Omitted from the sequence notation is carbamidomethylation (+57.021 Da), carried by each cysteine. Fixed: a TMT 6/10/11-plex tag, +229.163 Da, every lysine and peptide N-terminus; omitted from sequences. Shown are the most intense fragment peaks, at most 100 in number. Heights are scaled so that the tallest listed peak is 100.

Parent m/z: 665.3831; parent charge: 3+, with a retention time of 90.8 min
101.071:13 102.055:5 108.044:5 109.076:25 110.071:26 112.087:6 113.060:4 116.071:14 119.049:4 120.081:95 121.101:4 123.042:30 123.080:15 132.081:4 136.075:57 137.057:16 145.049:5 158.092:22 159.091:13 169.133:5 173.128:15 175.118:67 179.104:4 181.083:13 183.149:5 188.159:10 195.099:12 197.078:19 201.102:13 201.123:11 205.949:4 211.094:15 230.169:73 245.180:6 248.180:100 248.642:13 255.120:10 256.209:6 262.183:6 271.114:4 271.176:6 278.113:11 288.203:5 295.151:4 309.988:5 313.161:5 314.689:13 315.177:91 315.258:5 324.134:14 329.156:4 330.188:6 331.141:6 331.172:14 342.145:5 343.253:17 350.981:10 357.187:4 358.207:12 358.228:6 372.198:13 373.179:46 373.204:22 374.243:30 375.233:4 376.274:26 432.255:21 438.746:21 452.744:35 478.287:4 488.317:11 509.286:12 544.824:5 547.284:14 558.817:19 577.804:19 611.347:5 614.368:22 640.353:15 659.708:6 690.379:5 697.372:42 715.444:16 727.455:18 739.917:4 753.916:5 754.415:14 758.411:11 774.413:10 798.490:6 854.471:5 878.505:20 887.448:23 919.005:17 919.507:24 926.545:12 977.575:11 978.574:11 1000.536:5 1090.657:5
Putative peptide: QNRFEIVYNLLSLR
Posterior probability: 0.99
Modifications: only the fixed ones
Molecular formula: C88[13C]4H149N24[15N]O24
Calculated mass: 1993.1312 Da
Intensity explained: 39%
Backbone bonds with an ion: 11 of 13
From protein: NADH dehydrogenase [ubiquinone] iron-sulfur protein 3, mitochondrial (Ndufs3, Q9DCT2)
Residues: 122-135
Species: Mus musculus
Order not shown by the fragments: N2-R3, F4-E5
Peak identities: 101.07 immonium Q; 102.06 immonium E; 112.09 immonium R-NH3; 120.08 immonium F; 136.08 immonium Y; 158.09 y1-NH3; 175.12 y1; 230.17 cleaved tag; 271.18 y2-NH3; 288.20 y2; 314.69 b3 2+; 358.21 y3-NH3; 358.23 b1; 375.23 y3; 452.74 b5 2+; 488.32 y4; 509.29 b6 2+; 558.82 b7 2+; 611.35 b3-NH3; 640.35 b8 2+; 659.71 precursor-NH3 3+; 697.37 b9 2+; 715.44 y6; 753.92 b10 2+; 758.41 b4-NH3; 878.51 y7; 887.45 b5-NH3; 977.58 y8; 978.57 y8 isotope; 1000.54 b6-NH3; 1090.66 y9

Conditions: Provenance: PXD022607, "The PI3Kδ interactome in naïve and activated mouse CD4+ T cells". The sample was prepared from Mus musculus. Peptides were produced with trypsin as the protease. The mass spectrometer used was Q Exactive Plus, with HCD as the fragmentation method.